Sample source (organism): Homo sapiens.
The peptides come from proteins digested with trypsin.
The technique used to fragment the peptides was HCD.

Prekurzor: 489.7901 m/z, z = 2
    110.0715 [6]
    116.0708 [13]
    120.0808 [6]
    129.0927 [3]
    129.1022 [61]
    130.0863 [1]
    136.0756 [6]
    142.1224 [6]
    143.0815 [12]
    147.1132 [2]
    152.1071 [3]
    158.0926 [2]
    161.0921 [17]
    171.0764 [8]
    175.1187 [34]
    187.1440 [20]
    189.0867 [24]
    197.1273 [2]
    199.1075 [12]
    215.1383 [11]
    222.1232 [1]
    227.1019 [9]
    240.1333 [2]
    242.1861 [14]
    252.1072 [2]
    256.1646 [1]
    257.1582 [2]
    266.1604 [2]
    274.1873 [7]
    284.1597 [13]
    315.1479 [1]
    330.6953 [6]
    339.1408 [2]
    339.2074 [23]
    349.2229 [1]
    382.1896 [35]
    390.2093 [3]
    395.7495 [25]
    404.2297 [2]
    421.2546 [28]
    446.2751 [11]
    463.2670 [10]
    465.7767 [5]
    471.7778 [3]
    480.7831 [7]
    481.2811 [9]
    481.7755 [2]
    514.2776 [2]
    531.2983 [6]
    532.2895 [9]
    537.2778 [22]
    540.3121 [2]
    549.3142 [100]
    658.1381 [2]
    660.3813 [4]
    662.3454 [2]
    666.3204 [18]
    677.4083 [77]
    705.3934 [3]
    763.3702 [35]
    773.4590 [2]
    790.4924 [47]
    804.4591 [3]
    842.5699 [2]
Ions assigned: {"120.0808": "immonium F", "158.0926": "y1-NH3", "161.0921": "a2", "171.0764": "b2-H2O", "175.1187": "y1", "187.1440": "TL-CO internal", "189.0867": "b2", "197.1273": "TL-H2O internal", "215.1383": "TL internal", "242.1861": "LK internal", "257.1582": "y2-NH3", "274.1873": "y2", "284.1597": "b3-H2O", "330.6953": "y5-NH3++", "339.2074": "y5++", "395.7495": "y6++", "404.2297": "y3-NH3", "421.2546": "y3", "446.2751": "y7++", "480.7831": "precursor-H2O++", "481.2811": "precursor-NH3++", "532.2895": "y4-NH3", "540.3121": "b5-H2O", "549.3142": "y4", "660.3813": "y5-NH3", "677.4083": "y5", "705.3934": "b6", "773.4590": "y6-NH3", "790.4924": "y6", "804.4591": "b7"}
Interpretation: STLKQFVR (0.99)
Modified residues: none | Formula: C44H75N13O12 | Calculated monoisotopic mass: 977.5658 Da | Error: -0.2 ppm | Neutral mass: 977.566 Da